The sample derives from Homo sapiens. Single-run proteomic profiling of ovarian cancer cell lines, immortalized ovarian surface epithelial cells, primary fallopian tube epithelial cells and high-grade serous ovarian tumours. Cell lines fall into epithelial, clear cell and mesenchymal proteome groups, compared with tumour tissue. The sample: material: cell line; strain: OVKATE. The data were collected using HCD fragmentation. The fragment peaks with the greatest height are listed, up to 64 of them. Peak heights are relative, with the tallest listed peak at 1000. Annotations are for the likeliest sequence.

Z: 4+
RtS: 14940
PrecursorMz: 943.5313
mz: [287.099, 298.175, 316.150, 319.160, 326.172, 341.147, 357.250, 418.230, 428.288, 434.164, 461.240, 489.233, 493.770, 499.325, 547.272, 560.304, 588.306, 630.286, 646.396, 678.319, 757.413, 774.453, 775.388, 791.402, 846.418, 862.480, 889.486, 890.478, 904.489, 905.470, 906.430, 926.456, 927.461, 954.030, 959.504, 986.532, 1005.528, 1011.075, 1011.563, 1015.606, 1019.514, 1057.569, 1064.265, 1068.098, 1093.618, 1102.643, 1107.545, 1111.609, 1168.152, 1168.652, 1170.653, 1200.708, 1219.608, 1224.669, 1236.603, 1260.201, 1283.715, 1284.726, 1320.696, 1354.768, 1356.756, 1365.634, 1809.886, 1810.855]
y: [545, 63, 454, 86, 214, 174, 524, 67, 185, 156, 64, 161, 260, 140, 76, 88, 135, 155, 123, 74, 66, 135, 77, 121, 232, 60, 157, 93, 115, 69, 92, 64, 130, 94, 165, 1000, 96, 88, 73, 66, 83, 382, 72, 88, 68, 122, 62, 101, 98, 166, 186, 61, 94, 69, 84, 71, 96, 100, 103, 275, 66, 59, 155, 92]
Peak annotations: int SLD at 316.150, int LDP at 326.172, int PDQ at 341.147, y3 at 357.250, y4 at 428.288, y9^2 at 493.770, y5 at 499.325, int PDQFAA at 630.286, y6 at 646.396, int PSNLEH at 678.319, y7 at 774.453, y8 at 889.486, y9 at 986.532, y10 at 1057.569, y11 at 1170.653, y13 at 1354.768
Likeliest peptide: HKSLDPSNLEHLITPLVTIGHIALLAPDQFAAPLK at M+1
Confidence in the match: 0.85
Mods: none
Monoisotopic mass: 3769.0931 Da
Matched intensity: 47%
Bond coverage: 10 of 34
Taxon: Homo sapiens
Neutral mass: 3770.096 Da (M+1 peak)